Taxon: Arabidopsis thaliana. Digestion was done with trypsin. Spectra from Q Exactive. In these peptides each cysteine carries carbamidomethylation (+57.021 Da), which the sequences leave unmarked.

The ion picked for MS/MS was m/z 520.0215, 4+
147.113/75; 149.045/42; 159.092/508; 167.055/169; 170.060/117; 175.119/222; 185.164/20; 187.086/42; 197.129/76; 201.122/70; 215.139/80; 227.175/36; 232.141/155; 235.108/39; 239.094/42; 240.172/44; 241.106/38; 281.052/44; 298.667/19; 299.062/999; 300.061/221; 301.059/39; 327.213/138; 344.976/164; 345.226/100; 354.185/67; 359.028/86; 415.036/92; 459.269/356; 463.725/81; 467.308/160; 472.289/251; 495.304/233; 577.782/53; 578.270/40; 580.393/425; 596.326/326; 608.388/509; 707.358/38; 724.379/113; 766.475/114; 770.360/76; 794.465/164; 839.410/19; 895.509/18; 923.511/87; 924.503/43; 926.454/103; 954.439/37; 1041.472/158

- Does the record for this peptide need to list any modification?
  The answer is no.

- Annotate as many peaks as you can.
  159.092	immonium W
175.119	y(1)
232.141	y(2)
298.667	y(5)^2
327.213	b(3)
345.226	y(3)
354.185	y(6)-NH3^2
459.269	y(4)
463.725	y(8)^2
467.308	a(5)
495.304	b(5)
577.782	y(10)^2
580.393	a(6)
596.326	y(5)
608.388	b(6)
707.358	y(6)-NH3
724.379	y(6)
766.475	a(7)
794.465	b(7)
839.410	y(7)
895.509	a(8)
923.511	b(8)
1041.472	y(9)

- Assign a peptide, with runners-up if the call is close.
  LGRPALWELDSDQHNIGR [99%]

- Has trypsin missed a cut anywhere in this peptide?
  Zero missed sites.